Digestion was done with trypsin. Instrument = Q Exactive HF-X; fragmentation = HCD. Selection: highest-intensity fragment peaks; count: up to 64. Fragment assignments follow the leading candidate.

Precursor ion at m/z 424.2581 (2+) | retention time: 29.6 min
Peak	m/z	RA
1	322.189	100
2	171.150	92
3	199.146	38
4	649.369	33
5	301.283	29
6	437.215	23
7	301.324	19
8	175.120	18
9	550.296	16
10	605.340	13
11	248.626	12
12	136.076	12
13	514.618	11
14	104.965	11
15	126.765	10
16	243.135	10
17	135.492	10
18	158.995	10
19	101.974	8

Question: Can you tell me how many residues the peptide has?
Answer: 7 residues long.

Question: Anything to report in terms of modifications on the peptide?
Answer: Yes, the following: deamidation on N5.

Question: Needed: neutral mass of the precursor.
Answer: It comes to 846.502 Da, via (m/z − 1.00728) × 2.

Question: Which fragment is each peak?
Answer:
m/z 175.120: y1 +R
m/z 322.189: y2 +F
m/z 437.215: y3 +N[Deamidated]
m/z 550.296: y4 +L
m/z 649.369: y5 +V
m/z 199.146: b2 +VV
m/z 171.150: a2

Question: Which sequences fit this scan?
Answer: VVVLN[Deamidated]FR
ID confidence: 99%